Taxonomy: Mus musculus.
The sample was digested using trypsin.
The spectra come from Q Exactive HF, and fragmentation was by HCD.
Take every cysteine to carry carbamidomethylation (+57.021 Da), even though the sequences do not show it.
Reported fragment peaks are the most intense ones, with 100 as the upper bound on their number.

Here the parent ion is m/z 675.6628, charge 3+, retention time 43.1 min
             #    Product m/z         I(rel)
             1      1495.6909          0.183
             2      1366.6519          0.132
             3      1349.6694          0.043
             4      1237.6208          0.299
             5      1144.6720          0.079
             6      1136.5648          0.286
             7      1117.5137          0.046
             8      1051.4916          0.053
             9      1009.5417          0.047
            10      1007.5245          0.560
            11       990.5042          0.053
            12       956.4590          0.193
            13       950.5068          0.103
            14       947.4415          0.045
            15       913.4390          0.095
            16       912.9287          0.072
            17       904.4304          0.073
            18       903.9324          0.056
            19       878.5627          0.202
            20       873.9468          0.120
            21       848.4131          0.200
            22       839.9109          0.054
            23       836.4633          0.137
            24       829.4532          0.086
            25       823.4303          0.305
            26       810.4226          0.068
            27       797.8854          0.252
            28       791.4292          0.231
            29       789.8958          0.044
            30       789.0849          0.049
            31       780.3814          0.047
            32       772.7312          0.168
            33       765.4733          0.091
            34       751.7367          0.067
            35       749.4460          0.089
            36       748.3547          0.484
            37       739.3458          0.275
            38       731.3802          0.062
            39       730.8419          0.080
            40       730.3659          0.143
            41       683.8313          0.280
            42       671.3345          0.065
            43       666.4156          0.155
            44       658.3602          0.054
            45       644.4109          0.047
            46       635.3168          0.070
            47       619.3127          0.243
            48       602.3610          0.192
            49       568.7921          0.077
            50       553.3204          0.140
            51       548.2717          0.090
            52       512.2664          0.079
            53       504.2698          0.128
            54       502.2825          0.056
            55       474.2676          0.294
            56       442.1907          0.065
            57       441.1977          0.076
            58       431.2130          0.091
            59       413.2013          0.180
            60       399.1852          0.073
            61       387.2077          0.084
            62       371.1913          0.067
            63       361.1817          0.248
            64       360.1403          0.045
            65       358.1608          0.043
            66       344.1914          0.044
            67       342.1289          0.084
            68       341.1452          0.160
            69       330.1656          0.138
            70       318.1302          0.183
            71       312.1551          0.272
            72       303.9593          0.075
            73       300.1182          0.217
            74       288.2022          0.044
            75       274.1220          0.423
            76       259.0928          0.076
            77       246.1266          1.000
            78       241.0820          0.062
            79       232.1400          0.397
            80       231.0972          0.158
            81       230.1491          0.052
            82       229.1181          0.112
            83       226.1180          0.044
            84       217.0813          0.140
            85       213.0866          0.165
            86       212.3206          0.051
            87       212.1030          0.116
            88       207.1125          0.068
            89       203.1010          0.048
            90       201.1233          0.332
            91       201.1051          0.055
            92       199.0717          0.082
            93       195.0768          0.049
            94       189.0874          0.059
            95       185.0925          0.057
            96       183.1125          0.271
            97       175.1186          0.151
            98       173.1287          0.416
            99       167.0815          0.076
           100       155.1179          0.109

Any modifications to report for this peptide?
Nope.

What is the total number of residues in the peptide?
The peptide is 18 residues long.

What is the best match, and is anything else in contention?
LSETVEETEGNSFKLEGR
Est. probability: 99%

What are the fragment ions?
173.1287: a2 | 175.1186: y1 | 183.1125: b2-H2O | 189.0874: int SE-CO | 199.0717: int SE-H2O | 201.1233: b2 | 203.1010: int ET-CO | 213.0866: int ET-H2O | 217.0813: int SE | 229.1181: int VE | 231.0972: int ET | 232.1400: y2 | 241.0820: int EE-H2O | 259.0928: int EE | 300.1182: int SET-H2O | 312.1551: b3-H2O | 318.1302: int SET | 330.1656: b3 | 342.1289: int EET-H2O | 358.1608: int VEE | 360.1403: int EET | 361.1817: y3 | 413.2013: b4-H2O | 431.2130: b4 | 474.2676: y4 | 504.2698: y9^2+ | 512.2664: b5-H2O | 568.7921: y10^2+ | 602.3610: y5 | 619.3127: y11^2+ | 683.8313: y12^2+ | 739.3458: y13-H2O^2+ | 748.3547: y13^2+ | 797.8854: y14^2+ | 836.4633: y7 | 839.9109: y15-NH3^2+ | 848.4131: y15^2+ | 903.9324: y16-H2O^2+ | 904.4304: y16-NH3^2+ | 912.9287: y16^2+ | 947.4415: y17-H2O^2+ | 950.5068: y8 | 956.4590: y17^2+ | 990.5042: y9-NH3 | 1007.5245: y9 | 1136.5648: y10 | 1237.6208: y11 | 1366.6519: y12 | 1495.6909: y13

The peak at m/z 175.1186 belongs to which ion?
The peak at m/z 175.1186 is the ion y1, which here means the last residue (R), charge 1+.